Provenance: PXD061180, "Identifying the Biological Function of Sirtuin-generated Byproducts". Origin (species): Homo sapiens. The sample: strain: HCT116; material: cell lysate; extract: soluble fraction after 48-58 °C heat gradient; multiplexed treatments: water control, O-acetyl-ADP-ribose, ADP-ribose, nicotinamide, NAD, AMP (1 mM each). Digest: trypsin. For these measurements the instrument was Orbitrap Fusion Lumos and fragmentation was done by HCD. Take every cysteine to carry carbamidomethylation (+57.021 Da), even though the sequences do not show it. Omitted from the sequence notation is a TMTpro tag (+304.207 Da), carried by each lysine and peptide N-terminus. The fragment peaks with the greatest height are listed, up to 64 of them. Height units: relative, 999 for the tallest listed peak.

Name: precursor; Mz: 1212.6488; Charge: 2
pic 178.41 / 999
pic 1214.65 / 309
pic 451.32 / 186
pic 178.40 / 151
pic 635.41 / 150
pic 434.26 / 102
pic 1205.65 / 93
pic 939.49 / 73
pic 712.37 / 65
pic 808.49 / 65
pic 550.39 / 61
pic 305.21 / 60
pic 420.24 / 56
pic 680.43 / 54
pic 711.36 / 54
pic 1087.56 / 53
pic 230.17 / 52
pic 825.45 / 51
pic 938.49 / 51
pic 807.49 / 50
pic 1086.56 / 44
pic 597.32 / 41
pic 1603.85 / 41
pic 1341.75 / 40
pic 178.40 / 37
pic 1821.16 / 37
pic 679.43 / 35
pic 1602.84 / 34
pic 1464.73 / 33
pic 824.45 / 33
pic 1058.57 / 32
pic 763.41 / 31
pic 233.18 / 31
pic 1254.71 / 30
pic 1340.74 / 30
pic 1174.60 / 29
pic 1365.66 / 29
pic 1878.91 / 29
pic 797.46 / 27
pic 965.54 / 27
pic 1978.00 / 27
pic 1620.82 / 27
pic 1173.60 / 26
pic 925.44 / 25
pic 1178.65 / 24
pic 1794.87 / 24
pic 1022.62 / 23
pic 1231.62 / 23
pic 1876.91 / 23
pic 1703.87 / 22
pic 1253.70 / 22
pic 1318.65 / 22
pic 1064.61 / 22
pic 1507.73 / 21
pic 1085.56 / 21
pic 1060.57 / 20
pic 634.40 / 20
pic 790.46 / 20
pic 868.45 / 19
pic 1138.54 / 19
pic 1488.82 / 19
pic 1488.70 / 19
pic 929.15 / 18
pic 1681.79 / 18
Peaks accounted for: {"305.21": "cleaved tag", "434.26": "b1", "451.32": "y1", "550.39": "y2", "597.32": "b2", "679.43": "y3", "711.36": "b3", "790.46": "y4-17", "807.49": "y4", "824.45": "b4", "938.49": "b5", "1085.56": "b6"}
Best match: EYNLNFSGSSTIQEVK (99%)
Molecular formula: C95[13C]14H172N22[15N]4O35; Theoretical neutral mass: 2423.2829 Da; Protein match: FAS-associated factor 1 (FAF1, Q9UNN5); Protein positions: 206-221; Residues the ladder does not order: S7-I12